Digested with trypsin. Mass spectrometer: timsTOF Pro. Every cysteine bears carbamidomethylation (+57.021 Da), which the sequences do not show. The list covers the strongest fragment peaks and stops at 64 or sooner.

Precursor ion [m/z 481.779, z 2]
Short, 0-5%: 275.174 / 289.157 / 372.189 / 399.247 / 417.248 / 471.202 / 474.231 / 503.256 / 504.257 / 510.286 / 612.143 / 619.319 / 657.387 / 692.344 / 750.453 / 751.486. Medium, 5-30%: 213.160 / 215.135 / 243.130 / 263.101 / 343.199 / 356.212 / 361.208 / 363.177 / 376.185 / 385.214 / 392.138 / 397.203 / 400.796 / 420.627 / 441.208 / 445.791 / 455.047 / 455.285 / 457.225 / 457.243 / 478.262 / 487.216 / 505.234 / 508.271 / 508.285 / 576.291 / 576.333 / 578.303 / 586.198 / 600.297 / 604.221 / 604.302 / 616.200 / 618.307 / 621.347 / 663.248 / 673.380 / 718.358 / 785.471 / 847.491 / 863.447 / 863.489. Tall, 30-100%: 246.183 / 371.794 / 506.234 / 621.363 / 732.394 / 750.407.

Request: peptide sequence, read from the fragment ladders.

Precursor neutral mass is 961.543 Da (m/z 481.779, charge state 2+).

With water plus a proton (19.018) as the starting point, the y ladder from the C-terminus reads:
y2 246.183: +227.165 = a gap consistent with K + V
y3 361.208: +115.025 = D
y4 508.271: +147.063 = F
y5 621.363: +113.092 = L/I
y6 750.407: +129.044 = E
y7 863.489: +113.082 = L/I
Whole peptide (MH+) minus the last y ion: 99.06 = V

b ladder, read from the N-terminal end, beginning with a proton (1.007):
b2 213.160: +212.153 = a gap consistent with L/I + V
b4 455.285: +242.125 = a gap consistent with E + L/I, or K + N

That gives VLELFD[227.165]; these steps do not settle the rest. L stands for leucine or isoleucine, which have the same mass.

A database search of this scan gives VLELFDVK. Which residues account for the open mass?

The gap of 227.165 is VK, calculated 227.163.
Calculated mass 961.548 Da; observed 961.543 Da.

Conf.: 99%
Ion assignments:
m/z 246.183: y2
m/z 361.208: y3
m/z 508.271: y4
m/z 621.363: y5
m/z 750.407: y6
m/z 863.489: y7
m/z 213.160: b2
m/z 455.285: b4
m/z 343.199: y3-H2O
m/z 732.394: y6-H2O
m/z 376.185: internal LFD
m/z 505.234: internal ELFD